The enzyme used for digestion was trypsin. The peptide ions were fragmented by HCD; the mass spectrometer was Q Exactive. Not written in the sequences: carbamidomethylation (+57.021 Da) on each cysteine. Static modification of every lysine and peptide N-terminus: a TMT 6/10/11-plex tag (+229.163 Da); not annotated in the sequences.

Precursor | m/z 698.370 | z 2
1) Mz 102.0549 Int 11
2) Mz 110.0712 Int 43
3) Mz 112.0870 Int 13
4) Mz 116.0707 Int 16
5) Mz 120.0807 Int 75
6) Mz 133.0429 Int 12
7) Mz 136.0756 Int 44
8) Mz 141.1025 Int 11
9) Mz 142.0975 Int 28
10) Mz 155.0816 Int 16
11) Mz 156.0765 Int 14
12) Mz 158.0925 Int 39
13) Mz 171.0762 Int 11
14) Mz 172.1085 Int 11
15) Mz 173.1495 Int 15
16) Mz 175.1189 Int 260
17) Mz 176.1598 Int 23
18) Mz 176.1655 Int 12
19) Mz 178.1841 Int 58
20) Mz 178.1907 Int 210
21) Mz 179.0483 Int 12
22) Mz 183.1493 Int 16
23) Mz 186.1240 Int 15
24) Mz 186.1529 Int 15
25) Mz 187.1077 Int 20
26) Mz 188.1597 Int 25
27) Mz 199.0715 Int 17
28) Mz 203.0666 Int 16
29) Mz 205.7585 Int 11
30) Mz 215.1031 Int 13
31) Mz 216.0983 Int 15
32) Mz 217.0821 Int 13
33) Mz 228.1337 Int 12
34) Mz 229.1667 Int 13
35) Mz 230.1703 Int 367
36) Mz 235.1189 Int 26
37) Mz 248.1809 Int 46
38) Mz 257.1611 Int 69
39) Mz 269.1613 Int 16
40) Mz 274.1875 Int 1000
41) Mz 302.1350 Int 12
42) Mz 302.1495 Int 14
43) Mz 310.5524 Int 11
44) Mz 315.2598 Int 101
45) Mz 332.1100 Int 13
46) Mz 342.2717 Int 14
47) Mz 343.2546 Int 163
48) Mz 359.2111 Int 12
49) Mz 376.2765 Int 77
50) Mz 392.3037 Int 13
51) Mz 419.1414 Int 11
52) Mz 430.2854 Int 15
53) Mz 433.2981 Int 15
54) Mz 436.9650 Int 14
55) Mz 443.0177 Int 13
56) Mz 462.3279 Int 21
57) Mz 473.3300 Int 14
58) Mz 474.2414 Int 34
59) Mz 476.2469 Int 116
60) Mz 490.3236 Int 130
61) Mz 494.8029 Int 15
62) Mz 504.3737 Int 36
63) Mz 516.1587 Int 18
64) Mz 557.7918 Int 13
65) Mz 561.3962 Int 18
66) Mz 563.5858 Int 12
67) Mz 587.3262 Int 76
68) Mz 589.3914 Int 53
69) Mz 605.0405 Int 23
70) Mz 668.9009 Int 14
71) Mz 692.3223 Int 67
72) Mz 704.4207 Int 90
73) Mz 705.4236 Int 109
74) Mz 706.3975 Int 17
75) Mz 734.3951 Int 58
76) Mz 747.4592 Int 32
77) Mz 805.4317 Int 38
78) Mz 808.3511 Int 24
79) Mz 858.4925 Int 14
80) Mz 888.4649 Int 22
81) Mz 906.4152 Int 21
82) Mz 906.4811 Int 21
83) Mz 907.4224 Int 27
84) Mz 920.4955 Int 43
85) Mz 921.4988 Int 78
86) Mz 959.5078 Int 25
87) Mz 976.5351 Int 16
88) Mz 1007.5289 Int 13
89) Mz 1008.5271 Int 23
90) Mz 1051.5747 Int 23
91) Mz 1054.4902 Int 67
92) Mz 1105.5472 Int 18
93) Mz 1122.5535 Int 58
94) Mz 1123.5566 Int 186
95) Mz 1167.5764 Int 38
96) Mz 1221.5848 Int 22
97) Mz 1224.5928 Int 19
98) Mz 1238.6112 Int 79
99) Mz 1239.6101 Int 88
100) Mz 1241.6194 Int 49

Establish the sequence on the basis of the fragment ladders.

The precursor m/z of 698.370 at charge 2+ translates to a neutral mass of 1394.725 Da.

y series from the C-terminal end, starting value H2O + H+ (19.018):
y1 175.1189: +156.1011 = R
y2 274.1875: +99.0686 = V
y4 476.2469: +202.0594 = perhaps A + M, or D + S (order unknown)
y6 692.3223: +216.0754 = perhaps D + T, or E + S (order unknown)
y8 906.4152: +214.0929 = perhaps D + V (order unknown)
Step from the final y ion to the whole peptide (MH+): 489.32 = perhaps F + L/I, after taking off the terminal +229.16 (order unknown)

The b series is read from the N-terminus and starts from a proton (1.007):
b1 343.2546: +342.2473 = L/I with the terminal +229.16
b2 490.3236: +147.0690 = F
b3 589.3914: +99.0678 = V
b4 704.4207: +115.0293 = D
b6 920.4955: +216.0748 = perhaps D + T, or E + S (order unknown)
b7 1007.5289: +87.0334 = S
b8 1122.5535: +115.0246 = D
What is left from the last b ion to MH+ less water: 255.17 = perhaps R + V (order unknown)

Combined: LFVD{216.0748}SDVR. These steps give only the mass of each gap. Each L may be isoleucine.

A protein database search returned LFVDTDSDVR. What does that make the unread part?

Gap 216.0748 -> TD (216.075)
Peptide mass: 1394.724 Da (calculated).

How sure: 99%
Marked peaks: 112.0870 (R-NH3 immonium), 120.0807 (F immonium), 158.0925 (y1-NH3), 175.1189 (y1), 187.1077 (internal VD-CO), 199.0715 (internal DT-H2O), 203.0666 (internal DS), 215.1031 (internal VD), 217.0821 (internal DT), 230.1703 (cleaved tag), 257.1611 (y2-NH3), 274.1875 (y2), 302.1350 (internal SDV), 315.2598 (a1), 332.1100 (internal DTD), 343.2546 (b1), 419.1414 (internal DTDS), 462.3279 (a2), 476.2469 (y4), 490.3236 (b2), 561.3962 (a3), 589.3914 (b3), 692.3223 (y6), 704.4207 (b4), 906.4152 (y8), 920.4955 (b6), 1007.5289 (b7), 1122.5535 (b8)